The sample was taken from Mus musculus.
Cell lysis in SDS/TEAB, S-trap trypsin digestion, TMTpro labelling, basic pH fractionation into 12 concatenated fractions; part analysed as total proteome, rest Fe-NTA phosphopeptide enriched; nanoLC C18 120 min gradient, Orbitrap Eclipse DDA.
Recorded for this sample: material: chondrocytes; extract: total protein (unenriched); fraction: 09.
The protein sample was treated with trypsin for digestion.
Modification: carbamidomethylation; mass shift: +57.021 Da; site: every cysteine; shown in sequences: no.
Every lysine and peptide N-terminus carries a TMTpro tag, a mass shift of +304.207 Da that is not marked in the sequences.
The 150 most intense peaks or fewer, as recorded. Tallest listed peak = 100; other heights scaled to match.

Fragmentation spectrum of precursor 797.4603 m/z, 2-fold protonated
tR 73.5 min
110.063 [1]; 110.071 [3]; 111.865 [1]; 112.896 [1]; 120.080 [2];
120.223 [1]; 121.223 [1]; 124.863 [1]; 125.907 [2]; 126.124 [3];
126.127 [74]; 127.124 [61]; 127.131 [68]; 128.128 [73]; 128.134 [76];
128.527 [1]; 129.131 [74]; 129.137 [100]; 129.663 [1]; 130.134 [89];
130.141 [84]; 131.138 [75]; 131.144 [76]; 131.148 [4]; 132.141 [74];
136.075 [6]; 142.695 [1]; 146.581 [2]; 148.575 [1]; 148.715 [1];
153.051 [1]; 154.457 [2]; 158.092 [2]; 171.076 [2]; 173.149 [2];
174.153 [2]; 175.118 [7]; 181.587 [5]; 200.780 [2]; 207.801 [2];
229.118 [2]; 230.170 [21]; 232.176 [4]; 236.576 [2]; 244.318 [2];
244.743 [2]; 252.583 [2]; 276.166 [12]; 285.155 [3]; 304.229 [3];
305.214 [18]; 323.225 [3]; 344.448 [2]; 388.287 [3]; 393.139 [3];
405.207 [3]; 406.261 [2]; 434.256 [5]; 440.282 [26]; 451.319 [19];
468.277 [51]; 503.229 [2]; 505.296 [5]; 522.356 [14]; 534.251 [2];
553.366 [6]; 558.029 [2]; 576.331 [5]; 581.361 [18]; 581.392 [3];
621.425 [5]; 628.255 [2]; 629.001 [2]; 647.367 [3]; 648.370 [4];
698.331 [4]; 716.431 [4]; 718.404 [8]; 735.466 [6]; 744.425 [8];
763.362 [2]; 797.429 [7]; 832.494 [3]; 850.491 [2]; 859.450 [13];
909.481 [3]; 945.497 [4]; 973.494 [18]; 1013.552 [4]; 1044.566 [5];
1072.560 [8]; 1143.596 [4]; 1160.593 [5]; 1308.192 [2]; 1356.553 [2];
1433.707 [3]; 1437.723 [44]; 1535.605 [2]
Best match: YIYDNVAK 99%
Modified residues: only the fixed ones | Monoisotopic mass: 1592.9059 Da | Intensity explained: 84% | Bonds covered: 7 of 7 | Source protein: Reticulocalbin-1 (Rcn1, Q05186) | Taxon: Mus musculus | Observed mass: 1592.906 Da
Ion assignments:
129.137  tag reporter
130.134  tag reporter
130.141  tag reporter
131.144  tag reporter
128.134  tag reporter
131.138  tag reporter
126.127  tag reporter
129.131  tag reporter
132.141  tag reporter
128.128  tag reporter
127.131  tag reporter
127.124  tag reporter
468.277  b1
440.282  a1
451.319  y1
305.214  cleaved tag
581.361  b2
973.494  b5
522.356  y2
859.450  b4
744.425  b3
1072.560  b6
553.366  a2
136.075  Y immonium
735.466  y4
1044.566  a6
621.425  y3
1013.552  y6
945.497  a5
1143.596  b7
131.148  tag reporter
716.431  a3
285.155  int. NVA
393.139  int. YDN
126.124  tag reporter
850.491  y5
Probable co-eluting peptide: EAAAALVEEETR, 2+, precursor 796.93. Ions: y1 175.118, y2 276.166, y3 405.207, b2 505.296, y4 534.251, b3 576.331, b4 647.367, b5 718.404